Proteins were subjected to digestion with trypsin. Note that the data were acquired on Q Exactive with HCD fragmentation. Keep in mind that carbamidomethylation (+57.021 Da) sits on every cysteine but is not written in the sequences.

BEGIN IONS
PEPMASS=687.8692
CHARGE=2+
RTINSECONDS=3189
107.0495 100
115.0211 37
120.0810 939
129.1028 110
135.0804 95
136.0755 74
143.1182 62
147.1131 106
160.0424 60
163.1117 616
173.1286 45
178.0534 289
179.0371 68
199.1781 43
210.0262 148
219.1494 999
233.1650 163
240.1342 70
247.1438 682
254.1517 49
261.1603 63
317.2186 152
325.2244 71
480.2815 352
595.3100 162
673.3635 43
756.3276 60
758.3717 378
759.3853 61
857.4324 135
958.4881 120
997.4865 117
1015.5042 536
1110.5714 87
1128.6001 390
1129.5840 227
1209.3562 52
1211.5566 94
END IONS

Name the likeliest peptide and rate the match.
* VFLGTVYDYGIK (0.99)

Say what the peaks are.
* 219.15 = a2
* 120.08 = Imm-F
* 247.14 = b2
* 1015.50 = y9
* 1128.60 = y10
* 758.37 = y6
* 480.28 = y4
* 233.17 = int(FL-CO)
* 595.31 = y5
* 317.22 = y3
* 857.43 = y7
* 958.49 = y8
* 129.10 = y1-H2O
* 147.11 = y1
* 136.08 = Imm-Y
* 261.16 = int(FL)

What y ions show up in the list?
y1, y3, y4, y5, y6, y7, y8, y9 and y10.

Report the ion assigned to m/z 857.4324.
m/z 857.4324 is assigned as y7, that is, the last 7 residues (VYDYGIK), charge 1+.

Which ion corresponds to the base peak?
The ion observed at m/z 219.1494 is a2. It represents the first 2 residues (VF), charge 1+, minus CO.